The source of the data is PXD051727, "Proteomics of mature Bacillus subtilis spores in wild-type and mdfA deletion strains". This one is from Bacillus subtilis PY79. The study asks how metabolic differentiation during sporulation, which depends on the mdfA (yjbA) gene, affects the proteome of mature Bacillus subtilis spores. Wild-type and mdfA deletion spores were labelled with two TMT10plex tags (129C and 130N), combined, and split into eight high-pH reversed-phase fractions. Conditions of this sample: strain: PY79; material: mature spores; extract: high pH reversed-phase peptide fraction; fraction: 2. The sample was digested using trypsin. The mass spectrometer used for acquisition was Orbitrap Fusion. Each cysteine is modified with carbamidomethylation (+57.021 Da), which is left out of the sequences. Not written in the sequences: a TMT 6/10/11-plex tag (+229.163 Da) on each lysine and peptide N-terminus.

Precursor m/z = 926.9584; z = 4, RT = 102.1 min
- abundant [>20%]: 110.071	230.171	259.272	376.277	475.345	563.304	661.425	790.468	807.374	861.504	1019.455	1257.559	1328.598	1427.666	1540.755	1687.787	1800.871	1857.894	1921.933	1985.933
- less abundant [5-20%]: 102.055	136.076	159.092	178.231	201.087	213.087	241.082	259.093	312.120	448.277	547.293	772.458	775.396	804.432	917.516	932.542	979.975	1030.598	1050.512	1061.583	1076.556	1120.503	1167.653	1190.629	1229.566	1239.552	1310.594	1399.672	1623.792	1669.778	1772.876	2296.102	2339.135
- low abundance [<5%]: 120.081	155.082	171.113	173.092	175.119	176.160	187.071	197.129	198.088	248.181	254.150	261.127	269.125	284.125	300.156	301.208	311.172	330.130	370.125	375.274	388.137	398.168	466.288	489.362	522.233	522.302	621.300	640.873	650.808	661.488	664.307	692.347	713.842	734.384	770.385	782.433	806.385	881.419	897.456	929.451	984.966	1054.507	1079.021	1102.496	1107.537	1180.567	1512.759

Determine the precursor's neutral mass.
3703.804 Da, calculated as (m/z − 1.00728) × 4.

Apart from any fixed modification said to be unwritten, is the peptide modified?
Yes. Reportable: deamidation on N3 and oxidation on M13.

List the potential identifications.
AFN(deam)EDPDTHAVIM(ox)IGEIGGTAEEEAAEWVK (confidence 99%)

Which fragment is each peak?
imm E (102.06) | imm H (110.07) | imm F (120.08) | internal TA-H2O (155.08) | imm W (159.09) | internal AV (171.11) | internal TA (173.09) | internal GE (187.07) | internal AE (201.09) | internal DP (213.09) | tag ion (230.17) | internal EE-H2O (241.08) | internal EE (259.09) | internal IM(ox) (261.13) | internal IGE (300.16) | b1 (301.21) | internal AEE-H2O (312.12) | internal AEE (330.13) | internal EEE-H2O (370.13) | y1 (376.28) | internal EEE (388.14) | b2 (448.28) | y2 (475.35) | internal PDTHA (522.23) | b3 (563.30) | internal PDTHAV (621.30) | y3 (661.43) | b4 (692.35) | y4-H2O (772.46) | y4 (790.47) | b5 (807.37) | y5 (861.50) | b15++ (929.45) | y6 (932.54) | b16-H2O++ (984.97) | b7 (1019.46) | b17++ (1050.51) | y7 (1061.58) | b18++ (1079.02) | b8-H2O (1102.50) | b19++ (1107.54) | b8 (1120.50) | y8 (1190.63) | a9 (1229.57) | b9-H2O (1239.55) | b9 (1257.56) | b10-H2O (1310.59) | b10 (1328.60) | a11 (1399.67) | b11 (1427.67) | a12 (1512.76) | b12 (1540.76) | b13-CH4SO (1623.79) | b13-H2O (1669.78) | b13 (1687.79) | a14 (1772.88) | b14 (1800.87) | b15 (1857.89)

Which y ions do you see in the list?
y1, y2, y3, y4, y5, y6, y7 and y8.

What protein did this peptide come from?
Succinate--CoA ligase [ADP-forming] subunit alpha (sucD, P80865), residues 194 to 223.

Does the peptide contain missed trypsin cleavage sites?
The peptide contains none.